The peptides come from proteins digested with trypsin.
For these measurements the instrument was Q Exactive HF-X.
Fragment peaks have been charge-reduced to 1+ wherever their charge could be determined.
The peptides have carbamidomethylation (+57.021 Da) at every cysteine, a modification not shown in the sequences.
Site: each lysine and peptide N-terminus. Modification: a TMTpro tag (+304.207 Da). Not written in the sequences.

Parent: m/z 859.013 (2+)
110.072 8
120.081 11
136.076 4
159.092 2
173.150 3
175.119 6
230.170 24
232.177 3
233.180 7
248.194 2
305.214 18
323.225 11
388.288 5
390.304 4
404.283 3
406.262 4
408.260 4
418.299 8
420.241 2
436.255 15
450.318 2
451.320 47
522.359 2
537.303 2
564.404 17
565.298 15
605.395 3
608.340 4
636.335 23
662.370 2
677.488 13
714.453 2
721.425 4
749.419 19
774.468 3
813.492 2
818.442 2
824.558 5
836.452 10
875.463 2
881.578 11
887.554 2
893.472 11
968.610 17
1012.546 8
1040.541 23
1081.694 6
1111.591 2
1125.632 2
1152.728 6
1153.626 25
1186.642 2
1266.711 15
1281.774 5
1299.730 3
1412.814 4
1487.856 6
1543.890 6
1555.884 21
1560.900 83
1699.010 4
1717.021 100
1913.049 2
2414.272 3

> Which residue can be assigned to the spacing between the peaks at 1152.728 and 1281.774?
The two peaks differ by 129.046; this matches glutamate (E), residue mass 129.043.

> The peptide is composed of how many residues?
Residues: 10.

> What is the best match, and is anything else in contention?
MEALSGFLIK - 0.99

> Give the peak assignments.
* 451.32 = y1
* 564.40 = y2
* 677.49 = y3
* 824.56 = y4
* 881.58 = y5
* 968.61 = y6
* 1081.69 = y7
* 1152.73 = y8
* 1281.77 = y9
* 436.26 = b1
* 565.30 = b2
* 636.34 = b3
* 749.42 = b4
* 836.45 = b5
* 893.47 = b6
* 1040.54 = b7
* 1153.63 = b8
* 1266.71 = b9
* 818.44 = b5-H2O
* 875.46 = b6-H2O
* 408.26 = a1
* 537.30 = a2
* 608.34 = a3
* 721.43 = a4
* 1012.55 = a7
* 1125.63 = a8
* 1717.02 = precursor
* 120.08 = imm. F
* 305.21 = cleaved tag

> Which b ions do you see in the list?
b1, b2, b3, b4, b5, b6, b7, b8 and b9.

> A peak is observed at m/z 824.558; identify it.
m/z 824.558: y4, the last 4 residues (FLIK), charge 1+.

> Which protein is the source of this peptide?
Protein TANC1-like (LOC103060827, A0A9F5N6F2), residues 800 to 809.

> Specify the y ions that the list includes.
y1, y2, y3, y4, y5, y6, y7, y8 and y9.